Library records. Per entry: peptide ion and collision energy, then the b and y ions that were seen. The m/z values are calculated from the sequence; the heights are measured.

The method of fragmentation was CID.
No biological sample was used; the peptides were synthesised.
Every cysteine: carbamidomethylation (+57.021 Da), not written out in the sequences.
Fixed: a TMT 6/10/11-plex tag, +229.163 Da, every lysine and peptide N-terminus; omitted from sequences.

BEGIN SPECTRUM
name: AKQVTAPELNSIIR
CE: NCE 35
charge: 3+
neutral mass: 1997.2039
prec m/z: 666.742
                 mass RelativeIntensity (%)            annotation
              529.342                   100                b6(2+)
              941.541                    70                    y8
              493.824                    66                b5(2+)
              443.300                    55                b4(2+)
              393.766                    45                b3(2+)
              642.390                    33                b8(2+)
             1113.626                    30                   y10
              715.446                    25                    y6
             1012.579                    19                    y9
              799.469                    16               b11(2+)
              849.509                    15               y13(2+)
              885.592                    14                    b4
              755.953                    12               b10(2+)
              329.736                    11                b2(2+)
              698.932                    11                b9(2+)
             1057.677                    11                    b6
              912.553                    10               b13(2+)
              602.362                     8                    y5
              844.489                     7                    y7
              856.011                     5               b12(2+)
             1212.695                     5                   y11
              301.207                     4                    b1
              488.319                     4                    y4
              506.793                     4                y9(2+)
              786.524                     4                    b3
              986.640                     4                    b5
              577.869                     3                b7(2+)
              288.203                     2                    y2
              658.465                     2                    b2
             1340.753                     2                   y12
              401.287                     1                    y3
              557.317                     1               y10(2+)
END SPECTRUM

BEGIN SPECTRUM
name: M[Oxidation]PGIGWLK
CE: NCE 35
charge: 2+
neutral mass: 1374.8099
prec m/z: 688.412
                 mass RelativeIntensity (%)            annotation
              999.619                   100                    y7
             1000.549                    48                    b7
              377.206                    46                    b1
              732.461                    24                    y4
              376.276                    21                    y1
              500.313                    19                y7(2+)
              644.364                    14                    b4
              489.360                    12                    y2
              887.465                     5                    b6
              675.439                     4                    y3
              701.385                     3                    b5
              474.258                     2                    b2
              531.280                     2                    b3
              845.545                     2                    y5
              902.566                     2                    y6
END SPECTRUM

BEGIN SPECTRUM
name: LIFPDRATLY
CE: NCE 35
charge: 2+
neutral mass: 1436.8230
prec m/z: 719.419
                 mass RelativeIntensity (%)            annotation
              623.351                   100                    y5
              815.486                    90                    b5
              982.499                    82                    y8
             1095.583                    76                    y9
              603.407                    74                    b3
              628.882                    74                b9(2+)
              456.338                    65                    b2
              343.254                    59                    b1
              835.431                    58                    y7
              486.297                    34                b6(2+)
              572.340                    21                b8(2+)
              521.816                     7                b7(2+)
              700.460                     4                    b4
             1143.672                     4                    b8
              295.165                     3                    y2
              491.753                     3                y8(2+)
              738.378                     3                    y6
             1256.756                     2                    b9
END SPECTRUM